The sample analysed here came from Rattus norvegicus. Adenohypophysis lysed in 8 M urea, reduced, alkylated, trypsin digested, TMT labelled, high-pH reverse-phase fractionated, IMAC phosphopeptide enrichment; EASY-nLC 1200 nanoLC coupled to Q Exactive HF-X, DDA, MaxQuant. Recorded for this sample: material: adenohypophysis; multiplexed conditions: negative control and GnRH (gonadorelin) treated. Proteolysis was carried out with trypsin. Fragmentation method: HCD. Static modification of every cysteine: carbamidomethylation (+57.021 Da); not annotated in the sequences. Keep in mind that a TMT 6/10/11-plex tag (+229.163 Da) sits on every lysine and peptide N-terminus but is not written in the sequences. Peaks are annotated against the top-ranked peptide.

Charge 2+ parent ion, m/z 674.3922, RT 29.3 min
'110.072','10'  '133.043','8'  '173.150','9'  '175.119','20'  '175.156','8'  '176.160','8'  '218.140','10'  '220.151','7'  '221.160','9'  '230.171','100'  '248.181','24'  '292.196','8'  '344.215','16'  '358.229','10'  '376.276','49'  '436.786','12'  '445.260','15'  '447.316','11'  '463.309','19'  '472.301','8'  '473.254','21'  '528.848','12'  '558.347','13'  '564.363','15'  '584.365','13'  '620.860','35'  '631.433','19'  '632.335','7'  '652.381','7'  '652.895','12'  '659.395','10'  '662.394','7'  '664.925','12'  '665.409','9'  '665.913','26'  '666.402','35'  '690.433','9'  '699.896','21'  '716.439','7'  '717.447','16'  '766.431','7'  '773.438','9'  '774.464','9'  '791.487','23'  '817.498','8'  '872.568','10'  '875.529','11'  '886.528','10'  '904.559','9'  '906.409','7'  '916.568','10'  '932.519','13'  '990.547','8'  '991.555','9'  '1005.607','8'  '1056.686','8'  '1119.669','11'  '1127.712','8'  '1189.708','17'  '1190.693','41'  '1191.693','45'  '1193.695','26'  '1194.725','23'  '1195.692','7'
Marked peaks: 376.276: y1, 717.447: y4, 774.464: y5, 875.529: y6, 990.547: y7, 358.229: b1, 473.254: b2, 445.260: a2, 230.171: whole tag, 991.555: y7 isotope
Matches: {"QDTGPLMK": 0.90}
Formula: C53[13C]8H104N12[15N]2O17S | Calculated monoisotopic mass: 1346.7634 Da | Share of listed intensity explained: 25% | Cleavages seen: 5 of 7 | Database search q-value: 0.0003 | Precursor neutral mass: 1346.770 Da | Order not shown by the fragments: P5-M7
Further peaks fit a co-eluting peptide: NTITNLSK (2+), giving 463.309: y2, 558.347: b3, 659.395: b4, 690.433: y4, 773.438: b5, 904.559: y6, 1005.607: y7